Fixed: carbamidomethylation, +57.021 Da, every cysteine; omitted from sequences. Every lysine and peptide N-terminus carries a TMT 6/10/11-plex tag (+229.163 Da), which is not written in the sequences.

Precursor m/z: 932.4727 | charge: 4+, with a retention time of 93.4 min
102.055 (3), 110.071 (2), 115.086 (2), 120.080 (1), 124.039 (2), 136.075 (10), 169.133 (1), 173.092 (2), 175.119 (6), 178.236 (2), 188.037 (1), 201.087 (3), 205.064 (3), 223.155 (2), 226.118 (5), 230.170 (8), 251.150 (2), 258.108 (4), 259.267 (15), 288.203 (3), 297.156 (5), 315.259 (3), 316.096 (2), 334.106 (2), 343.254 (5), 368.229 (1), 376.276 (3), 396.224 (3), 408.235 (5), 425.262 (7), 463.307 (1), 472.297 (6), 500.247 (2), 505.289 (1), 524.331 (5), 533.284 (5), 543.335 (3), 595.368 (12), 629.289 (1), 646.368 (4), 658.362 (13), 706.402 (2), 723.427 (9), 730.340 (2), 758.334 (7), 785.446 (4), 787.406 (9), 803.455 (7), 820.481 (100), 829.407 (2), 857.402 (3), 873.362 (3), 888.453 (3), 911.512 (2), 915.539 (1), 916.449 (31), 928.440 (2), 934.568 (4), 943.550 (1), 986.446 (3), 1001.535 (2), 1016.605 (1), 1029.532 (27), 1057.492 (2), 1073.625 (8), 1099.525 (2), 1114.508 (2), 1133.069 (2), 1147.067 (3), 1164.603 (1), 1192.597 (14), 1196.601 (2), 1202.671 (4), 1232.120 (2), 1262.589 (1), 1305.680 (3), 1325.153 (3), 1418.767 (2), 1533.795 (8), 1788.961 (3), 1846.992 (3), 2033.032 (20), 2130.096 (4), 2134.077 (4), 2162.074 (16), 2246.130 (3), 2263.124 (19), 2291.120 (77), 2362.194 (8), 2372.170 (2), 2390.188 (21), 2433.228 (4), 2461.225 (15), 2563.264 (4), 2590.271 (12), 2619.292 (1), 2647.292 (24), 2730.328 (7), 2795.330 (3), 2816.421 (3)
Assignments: 175.119 = y1; 288.203 = y2; 425.262 = y3; 524.331 = y4; 595.368 = y5; 723.427 = y6; 820.481 = y7; 343.254 = b1; 472.297 = b2; 543.335 = b3; 658.362 = b4; 787.406 = b5; 916.449 = b6; 1029.532 = b7; 1192.597 = b8; 1305.680 = b9; 1418.767 = b10; 1533.795 = b11; 1788.961 = b13; 2033.032 = b15; 2162.074 = b16; 2291.120 = b17; 2390.188 = b18; 2461.225 = b19; 2590.271 = b20; 2647.292 = b21; 408.235 = y3-NH3; 706.402 = y6-NH3; 803.455 = y7-NH3; 1016.605 = y9-CH4SO; 1073.625 = y10-CH4SO; 1202.671 = y11-CH4SO; 2130.096 = y19-CH4SO; 2372.170 = b18-H2O; 2730.328 = b22-CH4SO; 315.259 = a1; 888.453 = a6; 1001.535 = a7; 1164.603 = a8; 2134.077 = a16; 2263.124 = a17; 2362.194 = a18; 2433.228 = a19; 2619.292 = a21; 173.092 = int EA-CO; 201.087 = int EA; 205.064 = int GM(ox); 223.155 = int HI-CO; 226.118 = int PQ; 251.150 = int HI; 258.108 = int AEG; 297.156 = int PQA; 316.096 = int EGM(ox)-H2O; 334.106 = int EGM(ox); 396.224 = int PQAV; 500.247 = int DVRE; 533.284 = int PQAVH; 646.368 = int PQAVHI; 102.055 = imm. E; 110.071 = imm. H; 136.075 = imm. Y; 230.170 = intact tag
Peptide candidates:
1) IEADEELYLIDVREDEEVAEGM(ox)IPQAVHIR | 0.99
Modifications: oxidation on M22
Calculated monoisotopic mass: 3725.8661 Da
Mass error: -1.2 ppm
Share of listed intensity explained: 85%
Protein match: Putative sulfurtransferase YtwF (ytwF, O32072)
Residues: 15-44
Neutral mass: 3725.862 Da
Order not fixed by the main ion series: V12-R13, E14-D15, M22-I23

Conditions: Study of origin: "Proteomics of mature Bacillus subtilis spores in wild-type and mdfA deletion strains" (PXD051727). The sample was prepared from Bacillus subtilis PY79. The sample was digested using trypsin. Source instrument: Orbitrap Fusion.